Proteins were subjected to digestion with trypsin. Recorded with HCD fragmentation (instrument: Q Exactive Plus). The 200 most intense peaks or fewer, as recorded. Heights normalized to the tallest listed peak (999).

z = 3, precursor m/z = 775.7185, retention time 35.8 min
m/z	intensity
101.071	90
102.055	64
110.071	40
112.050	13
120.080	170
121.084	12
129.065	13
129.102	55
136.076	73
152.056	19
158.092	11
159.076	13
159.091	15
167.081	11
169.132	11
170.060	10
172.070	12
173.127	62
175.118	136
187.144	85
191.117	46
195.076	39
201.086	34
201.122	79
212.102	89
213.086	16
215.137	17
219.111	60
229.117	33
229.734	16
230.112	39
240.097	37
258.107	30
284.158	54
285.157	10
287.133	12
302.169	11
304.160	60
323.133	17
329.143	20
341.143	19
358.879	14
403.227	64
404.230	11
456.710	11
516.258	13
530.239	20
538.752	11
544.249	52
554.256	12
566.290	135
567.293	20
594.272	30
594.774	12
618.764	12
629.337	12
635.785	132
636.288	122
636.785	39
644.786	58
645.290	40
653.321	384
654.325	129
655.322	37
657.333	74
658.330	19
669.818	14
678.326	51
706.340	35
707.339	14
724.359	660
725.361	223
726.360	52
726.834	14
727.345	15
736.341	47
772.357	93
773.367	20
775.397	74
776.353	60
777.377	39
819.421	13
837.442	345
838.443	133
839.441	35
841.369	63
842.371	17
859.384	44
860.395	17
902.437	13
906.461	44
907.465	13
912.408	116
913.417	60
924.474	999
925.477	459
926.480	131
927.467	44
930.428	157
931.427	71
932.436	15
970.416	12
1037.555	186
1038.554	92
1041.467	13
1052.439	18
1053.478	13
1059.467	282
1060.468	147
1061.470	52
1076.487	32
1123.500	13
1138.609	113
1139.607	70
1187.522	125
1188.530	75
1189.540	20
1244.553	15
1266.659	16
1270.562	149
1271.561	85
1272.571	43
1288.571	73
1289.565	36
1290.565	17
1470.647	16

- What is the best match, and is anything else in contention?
  FASTHIDSAEQTISLASYVER
Match probability: 99%

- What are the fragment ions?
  [(101.071, "immonium Q"), (102.055, "immonium E"), (110.071, "immonium H"), (120.080, "immonium F"), (121.084, "immonium F 13C"), (136.076, "immonium Y"), (158.092, "y(1)-NH3"), (159.076, "int(AS)"), (173.127, "int(IS-CO)"), (175.118, "y(1)"), (187.144, "int(TI-CO)"), (191.117, "a(2)"), (201.086, "int(AE)"), (201.122, "int(IS)"), (212.102, "int(QT-H2O)"), (215.137, "int(TI)"), (219.111, "b(2)"), (229.117, "int(ID)"), (230.112, "int(QT)"), (240.097, "int(EQ-H2O)"), (258.107, "int(EQ)"), (284.158, "int(TIS-H2O)"), (287.133, "y(2)-NH3"), (302.169, "int(TIS)"), (304.160, "y(2)"), (329.143, "int(AEQ)"), (403.227, "y(3)"), (404.230, "y(3) 13C"), (456.710, "b(9)-H2O^2+"), (530.239, "b(10)^2+"), (544.249, "b(5)"), (566.290, "y(4)"), (567.293, "y(4) 13C"), (594.272, "b(11)^2+"), (594.774, "b(11)^2+ 13C"), (629.337, "a(6)"), (635.785, "b(12)-H2O^2+"), (636.288, "b(12)-H2O^2+ 13C"), (636.785, "b(12)-H2O^2+ 13C2"), (644.786, "b(12)^2+"), (645.290, "b(12)^2+ 13C"), (653.321, "y(5)"), (654.325, "y(5) 13C"), (655.322, "y(5) 13C2"), (657.333, "b(6)"), (706.340, "y(6)-H2O"), (707.339, "y(6)-H2O 13C"), (724.359, "y(6)"), (725.361, "y(6) 13C"), (726.360, "y(6) 13C2"), (736.341, "b(14)-NH3^2+"), (772.357, "b(7)"), (773.367, "b(7) 13C"), (837.442, "y(7)"), (838.443, "y(7) 13C"), (839.441, "y(7) 13C2"), (859.384, "b(8)"), (860.395, "b(8) 13C"), (902.437, "a(9)"), (906.461, "y(8)-H2O"), (907.465, "y(8)-H2O 13C"), (912.408, "b(9)-H2O"), (913.417, "b(9)-H2O 13C"), (924.474, "y(8)"), (925.477, "y(8) 13C"), (926.480, "y(8) 13C2"), (930.428, "b(9)"), (931.427, "b(9) 13C"), (932.436, "b(9) 13C2"), (1037.555, "y(9)"), (1038.554, "y(9) 13C"), (1041.467, "b(10)-H2O"), (1059.467, "b(10)"), (1060.468, "b(10) 13C"), (1061.470, "b(10) 13C2"), (1138.609, "y(10)"), (1139.607, "y(10) 13C"), (1187.522, "b(11)"), (1188.530, "b(11) 13C"), (1189.540, "b(11) 13C2"), (1266.659, "y(11)"), (1270.562, "b(12)-H2O"), (1271.561, "b(12)-H2O 13C"), (1272.571, "b(12)-H2O 13C2"), (1288.571, "b(12)"), (1289.565, "b(12) 13C"), (1290.565, "b(12) 13C2")]

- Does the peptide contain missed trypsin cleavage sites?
  Missed sites: 0.

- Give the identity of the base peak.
  The annotation at m/z 924.474 is y(8), which stands for the last 8 residues (SLASYVER), charge 1+.

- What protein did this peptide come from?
  Chaperone protein HtpG (htpG, P22359), residues 410 to 430.

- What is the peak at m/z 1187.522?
  m/z 1187.522 is due to b(11), that is, the first 11 residues (FASTHIDSAEQ), charge 1+.